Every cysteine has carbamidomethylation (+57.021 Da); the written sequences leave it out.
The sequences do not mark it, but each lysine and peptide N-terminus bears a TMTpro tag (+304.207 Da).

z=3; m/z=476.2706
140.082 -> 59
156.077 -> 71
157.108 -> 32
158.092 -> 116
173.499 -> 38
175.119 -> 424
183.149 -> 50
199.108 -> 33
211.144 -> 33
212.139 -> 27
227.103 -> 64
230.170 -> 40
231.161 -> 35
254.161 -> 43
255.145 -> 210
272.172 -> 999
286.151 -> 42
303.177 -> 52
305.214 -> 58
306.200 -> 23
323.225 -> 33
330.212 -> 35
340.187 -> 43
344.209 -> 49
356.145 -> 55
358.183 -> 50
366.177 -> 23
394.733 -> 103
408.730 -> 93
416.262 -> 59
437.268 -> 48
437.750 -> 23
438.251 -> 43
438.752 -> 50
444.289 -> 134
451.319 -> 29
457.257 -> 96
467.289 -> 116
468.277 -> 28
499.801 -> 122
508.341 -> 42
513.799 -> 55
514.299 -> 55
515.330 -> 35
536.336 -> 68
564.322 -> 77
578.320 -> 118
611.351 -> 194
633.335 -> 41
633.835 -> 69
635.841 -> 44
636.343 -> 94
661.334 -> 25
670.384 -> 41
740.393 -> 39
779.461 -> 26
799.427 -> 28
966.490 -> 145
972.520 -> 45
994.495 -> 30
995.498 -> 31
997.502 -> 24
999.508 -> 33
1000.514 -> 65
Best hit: RPEEPLEPR
Reliability: very strong
Mods: only the fixed ones | Intensity explained: 61% | Bond coverage: 7 of 8 | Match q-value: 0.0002 | Protein match: RUN and FYVE domain containing 3 (Rufy3, A0A8I6ARF6) | Order taken from the database: P2-E3
Marked peaks: y2 272.172, y1 175.119, y2-NH3 255.145, y5 611.351, y8 966.490, b7^2 578.320, y1-NH3 158.092, b5^2 457.257, b4^2 408.730, int PE 227.103, whole tag 305.214, int PEE 356.145, y4 514.299, b6^2 513.799, int PL-CO 183.149, b3^2 344.209, int EPL 340.187, y2-H2O 254.161, b3-NH3 670.384, y6 740.393, b1^2 231.161, int PE-CO 199.108, int PL 211.144, y1-H2O 157.108, b4-NH3 799.427

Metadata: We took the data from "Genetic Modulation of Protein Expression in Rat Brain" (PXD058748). Species of origin: Rattus norvegicus. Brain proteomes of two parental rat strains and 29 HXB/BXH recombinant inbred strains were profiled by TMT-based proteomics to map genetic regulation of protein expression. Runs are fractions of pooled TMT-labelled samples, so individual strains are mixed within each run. The peptides come from proteins digested with trypsin. The peptide ions were fragmented by HCD; the mass spectrometer was Orbitrap Fusion.